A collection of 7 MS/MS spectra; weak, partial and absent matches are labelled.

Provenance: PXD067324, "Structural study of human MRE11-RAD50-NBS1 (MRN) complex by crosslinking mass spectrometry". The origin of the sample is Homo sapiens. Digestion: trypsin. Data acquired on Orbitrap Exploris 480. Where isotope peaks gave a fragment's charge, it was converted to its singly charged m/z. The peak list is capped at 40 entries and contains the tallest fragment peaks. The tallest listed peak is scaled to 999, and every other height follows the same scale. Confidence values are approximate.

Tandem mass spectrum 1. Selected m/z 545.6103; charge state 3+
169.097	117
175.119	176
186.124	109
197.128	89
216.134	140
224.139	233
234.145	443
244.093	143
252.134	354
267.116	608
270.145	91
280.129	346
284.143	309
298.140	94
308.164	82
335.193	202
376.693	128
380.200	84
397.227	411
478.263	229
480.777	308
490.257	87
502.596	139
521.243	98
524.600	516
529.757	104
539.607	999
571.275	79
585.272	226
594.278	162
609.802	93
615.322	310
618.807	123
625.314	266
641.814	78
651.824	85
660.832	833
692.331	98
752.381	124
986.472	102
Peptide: EK[Carbamidomethyl]AC[Carbamidomethyl]EIRDQITSK (60%); alternatively E[Carbamidomethyl]KAC[Carbamidomethyl]EIRDQITSK (10%); alternatively [Carbamidomethyl]-EKAC[Carbamidomethyl]EIRDQITSK (5%)
The peaks do not settle the modification site.
Assigned peaks (top candidate): 216.134 = y(2)-H2O, 234.145 = y(2), 244.093 = DQ internal, 298.140 = b(2)-NH3, 335.193 = y(3), 480.777 = y(8) 2+, 502.596 = y(12) 3+, 521.243 = b(8)-H2O 2+, 539.607 = p-H2O 3+, 585.272 = b(9)-H2O 2+, 594.278 = b(9) 2+, 625.314 = y(10) 2+, 641.814 = b(10)-H2O 2+, 651.824 = y(11)-H2O 2+, 660.832 = y(11) 2+

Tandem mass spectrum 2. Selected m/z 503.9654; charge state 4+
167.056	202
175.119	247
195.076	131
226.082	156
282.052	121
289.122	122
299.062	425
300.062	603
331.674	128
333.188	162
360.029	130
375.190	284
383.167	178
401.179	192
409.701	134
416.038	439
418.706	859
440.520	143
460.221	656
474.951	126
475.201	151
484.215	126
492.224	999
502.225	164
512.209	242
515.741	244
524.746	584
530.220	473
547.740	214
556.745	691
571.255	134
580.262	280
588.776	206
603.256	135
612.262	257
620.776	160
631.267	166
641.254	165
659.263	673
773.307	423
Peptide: ERDEENQEMSSC[Carbamidomethyl]K[Carbamidomethyl]SAR (50%); alternatively ERDEENQEM[Carbamidomethyl]SSC[Carbamidomethyl]KSAR (25%)
The peaks do not settle the modification site.
Assigned peaks (top candidate): 175.119 = y(1), 333.188 = y(3), 383.167 = b(3)-H2O, 401.179 = b(3), 492.224 = y(8) 2+, 502.225 = a(4), 512.209 = b(4)-H2O, 530.220 = b(4), 547.740 = y(9)-H2O 2+, 556.745 = y(9) 2+, 612.262 = y(10)-NH3 2+, 620.776 = y(10) 2+, 631.267 = a(5), 641.254 = b(5)-H2O, 659.263 = b(5), 773.307 = b(6)

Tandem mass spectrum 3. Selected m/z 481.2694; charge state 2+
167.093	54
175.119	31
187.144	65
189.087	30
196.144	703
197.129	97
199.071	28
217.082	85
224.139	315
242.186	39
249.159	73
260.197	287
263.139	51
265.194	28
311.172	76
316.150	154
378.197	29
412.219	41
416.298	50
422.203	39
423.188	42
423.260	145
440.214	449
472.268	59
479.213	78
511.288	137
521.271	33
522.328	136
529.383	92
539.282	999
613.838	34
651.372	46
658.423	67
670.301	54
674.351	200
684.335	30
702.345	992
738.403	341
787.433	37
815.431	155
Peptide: unknown

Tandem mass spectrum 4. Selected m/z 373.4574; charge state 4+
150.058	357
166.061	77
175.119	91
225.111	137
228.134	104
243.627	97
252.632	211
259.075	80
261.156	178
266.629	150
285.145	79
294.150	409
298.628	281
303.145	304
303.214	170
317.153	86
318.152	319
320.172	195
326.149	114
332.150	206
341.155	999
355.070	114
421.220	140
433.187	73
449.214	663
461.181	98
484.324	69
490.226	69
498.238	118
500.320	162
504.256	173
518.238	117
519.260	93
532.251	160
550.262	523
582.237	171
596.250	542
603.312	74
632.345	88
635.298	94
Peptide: no peptide assigned

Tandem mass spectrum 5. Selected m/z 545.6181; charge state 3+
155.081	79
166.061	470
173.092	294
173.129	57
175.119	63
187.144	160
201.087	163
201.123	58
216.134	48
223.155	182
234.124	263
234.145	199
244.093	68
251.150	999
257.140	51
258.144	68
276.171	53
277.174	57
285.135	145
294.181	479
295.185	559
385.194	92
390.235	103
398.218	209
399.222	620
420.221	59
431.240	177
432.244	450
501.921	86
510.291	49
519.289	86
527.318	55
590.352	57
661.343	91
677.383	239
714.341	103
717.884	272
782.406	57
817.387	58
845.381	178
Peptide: AEIDREMISSLGVSK (99%)
Calculated monoisotopic mass: 1633.8345 Da | Precursor mass error: -1.3 ppm | Explained intensity: 26% | Protein match: DNA repair protein RAD50 (RAD50, Q92878) | Residues whose order the peaks leave open: D4-E6, S10-L11, G12-V13, S14-K15
Assigned peaks: 173.092 = a(2), 201.087 = b(2), 216.134 = y(2)-H2O, 234.145 = y(2), 258.144 = SLG internal, 390.235 = y(4), 590.352 = y(6), 661.343 = y(12) 2+, 677.383 = y(7), 714.341 = b(6), 717.884 = y(13) 2+, 782.406 = y(14) 2+, 817.387 = a(7), 845.381 = b(7)

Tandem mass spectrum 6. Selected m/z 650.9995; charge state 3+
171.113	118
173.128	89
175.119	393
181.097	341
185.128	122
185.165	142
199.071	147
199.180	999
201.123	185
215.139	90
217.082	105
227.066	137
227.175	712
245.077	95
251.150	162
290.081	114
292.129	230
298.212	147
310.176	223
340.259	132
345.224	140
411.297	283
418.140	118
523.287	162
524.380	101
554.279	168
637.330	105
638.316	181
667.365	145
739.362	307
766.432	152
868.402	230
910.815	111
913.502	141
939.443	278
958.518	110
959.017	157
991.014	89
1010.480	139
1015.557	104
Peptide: ILLAIC[Carbamidomethyl]EQAAETN[Deamidated]NVYK (90%)
Calculated monoisotopic mass: 1949.9768 Da | Precursor mass error: -0.1 ppm | Explained intensity: 57% | Protein match: Serine-protein kinase ATM (ATM, Q13315) | Residues whose order the peaks leave open: C6-Q8, N14-V15, Y16-K17
Assigned peaks: 185.128 = LA internal, 199.071 = TN[Deamidated]-H2O internal, 199.180 = a(2), 217.082 = TN[Deamidated] internal, 227.175 = b(2), 290.081 = C[Carbamidomethyl]E internal, 298.212 = LLA internal, 310.176 = y(2), 340.259 = b(3), 411.297 = b(4), 418.140 = C[Carbamidomethyl]EQ internal, 523.287 = y(4), 524.380 = b(5), 638.316 = y(5), 739.362 = y(6), 868.402 = y(7), 939.443 = y(8), 1010.480 = y(9)

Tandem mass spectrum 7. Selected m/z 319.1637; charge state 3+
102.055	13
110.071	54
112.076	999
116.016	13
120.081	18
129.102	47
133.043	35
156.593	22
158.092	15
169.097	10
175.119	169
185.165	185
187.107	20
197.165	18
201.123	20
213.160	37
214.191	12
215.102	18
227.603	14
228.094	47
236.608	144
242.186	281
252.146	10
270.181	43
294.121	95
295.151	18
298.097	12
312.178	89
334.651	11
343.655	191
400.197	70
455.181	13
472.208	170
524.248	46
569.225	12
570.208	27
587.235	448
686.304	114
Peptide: K[Formyl]LVDC[Carbamidomethyl]HR (85%)
Calculated monoisotopic mass: 954.4705 Da | Precursor mass error: -1.3 ppm | Explained intensity: 67% | Protein match: DNA repair protein RAD50 (RAD50, Q92878) | Residues whose order the peaks leave open: none
Assigned peaks: 110.071 = imm H, 129.102 = a(1), 133.043 = imm C(cam), 156.593 = y(2) 2+, 158.092 = y(1)-NH3, 175.119 = y(1), 185.165 = LV-CO internal, 187.107 = VD-CO internal, 213.160 = LV internal, 215.102 = VD internal, 228.094 = y(3)-NH3 2+, 236.608 = y(3) 2+, 242.186 = a(2), 270.181 = b(2), 294.121 = y(4) 2+, 295.151 = y(2)-NH3, 298.097 = C[Carbamidomethyl]H internal, 312.178 = y(2), 334.651 = y(5)-H2O 2+, 343.655 = y(5) 2+, 400.197 = y(6) 2+, 455.181 = y(3)-NH3, 472.208 = y(3), 569.225 = y(4)-H2O, 570.208 = y(4)-NH3, 587.235 = y(4), 686.304 = y(5)